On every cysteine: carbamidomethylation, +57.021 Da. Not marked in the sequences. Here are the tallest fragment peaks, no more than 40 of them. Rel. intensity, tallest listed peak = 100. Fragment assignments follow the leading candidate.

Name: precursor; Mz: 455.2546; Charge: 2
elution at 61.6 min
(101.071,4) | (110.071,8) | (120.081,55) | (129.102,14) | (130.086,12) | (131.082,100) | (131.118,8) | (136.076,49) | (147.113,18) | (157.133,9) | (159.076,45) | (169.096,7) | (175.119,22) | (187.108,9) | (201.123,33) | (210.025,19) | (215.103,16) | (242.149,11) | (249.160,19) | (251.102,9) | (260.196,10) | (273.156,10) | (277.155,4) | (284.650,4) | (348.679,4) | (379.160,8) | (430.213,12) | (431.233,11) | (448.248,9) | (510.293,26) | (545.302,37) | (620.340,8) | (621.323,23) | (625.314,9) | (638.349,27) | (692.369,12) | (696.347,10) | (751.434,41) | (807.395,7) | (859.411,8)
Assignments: 131.082 -> a2, 136.076 -> imm. Y, 159.076 -> b2, 751.434 -> y6, 638.349 -> y5, 510.293 -> y4, 621.323 -> y5-NH3, 249.160 -> internal YL-CO, 147.113 -> y1, 129.102 -> y1-H2O, 130.086 -> y1-NH3, 242.149 -> internal LQ, 260.196 -> y2, 251.102 -> internal SY, 620.340 -> y5-H2O, 379.160 -> internal QSY, 277.155 -> internal YL, 101.071 -> imm. Q
Proposed peptide: SALQSYLK, 99%
Modified residues: none; Precursor mass error: -2.3 ppm; Intensity explained: 57%; Bonds covered: 5 of 7; Species: Mus musculus; Stretches of unproven order: S1-A2, S5-Y6

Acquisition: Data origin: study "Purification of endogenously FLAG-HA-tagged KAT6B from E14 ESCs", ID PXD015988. This sample is of Mus musculus origin. Sample conditions: strain: E14 embryonic stem cells; material: nuclear extract; genotype: endogenous N-terminal FLAG-HA-tagged Kat6b; treatment: FLAG affinity purification, bait KAT6B; extract: anti-FLAG pull-down eluate, in-gel trypsin digest. The peptides result from digestion with trypsin. Peptides were fragmented with HCD and the spectra were recorded on Orbitrap Fusion Lumos.